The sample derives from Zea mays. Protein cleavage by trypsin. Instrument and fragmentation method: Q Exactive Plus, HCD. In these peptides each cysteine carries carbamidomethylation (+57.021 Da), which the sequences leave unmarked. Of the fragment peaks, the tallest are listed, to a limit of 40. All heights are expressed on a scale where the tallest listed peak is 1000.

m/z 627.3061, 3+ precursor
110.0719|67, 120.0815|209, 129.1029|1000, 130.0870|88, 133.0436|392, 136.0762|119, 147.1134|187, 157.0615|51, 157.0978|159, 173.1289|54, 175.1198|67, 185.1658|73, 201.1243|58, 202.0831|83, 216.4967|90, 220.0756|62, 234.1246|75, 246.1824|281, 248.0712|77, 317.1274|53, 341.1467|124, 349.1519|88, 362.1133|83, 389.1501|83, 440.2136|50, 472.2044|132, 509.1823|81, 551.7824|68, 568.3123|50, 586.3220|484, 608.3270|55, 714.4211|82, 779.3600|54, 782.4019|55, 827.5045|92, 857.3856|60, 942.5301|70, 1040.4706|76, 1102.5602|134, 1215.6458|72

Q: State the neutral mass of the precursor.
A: 1878.896 Da, found by subtracting 1.00728 from the m/z and multiplying the difference by 3.

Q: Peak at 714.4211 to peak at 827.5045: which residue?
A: The gap comes to 113.0834. The residue that fits is leucine or isoleucine (L/I), residue mass 113.0841.

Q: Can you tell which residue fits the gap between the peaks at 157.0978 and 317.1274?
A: It works out to 160.0296, which fits cysteine (C) with carbamidomethylation (residue mass 160.0306).

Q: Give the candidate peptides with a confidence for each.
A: GVCSNFLCDLKPGADVK
Assignment confidence: 0.99

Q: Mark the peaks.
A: 120.08 = imm(F), 129.10 = a2, 130.09 = y1-NH3, 133.04 = imm(C(cam)), 147.11 = y1, 157.10 = b2, 202.08 = int. SN, 220.08 = int. CS-CO, 246.18 = y2, 248.07 = int. CS, 317.13 = b3, 341.15 = int. PGAD, 349.15 = int. SNF, 362.11 = int. CSN, 389.15 = int. LCD, 440.21 = int. PGADV, 509.18 = int. CSNF, 551.78 = y10²⁺, 568.31 = y6-H2O, 586.32 = y6, 608.33 = y11²⁺, 714.42 = y7, 782.40 = y14²⁺, 827.50 = y8, 942.53 = y9, 1102.56 = y10, 1215.65 = y11

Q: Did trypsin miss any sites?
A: There are none.

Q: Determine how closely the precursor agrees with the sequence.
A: Calculated m/z: 627.3062; error: -0.2 ppm.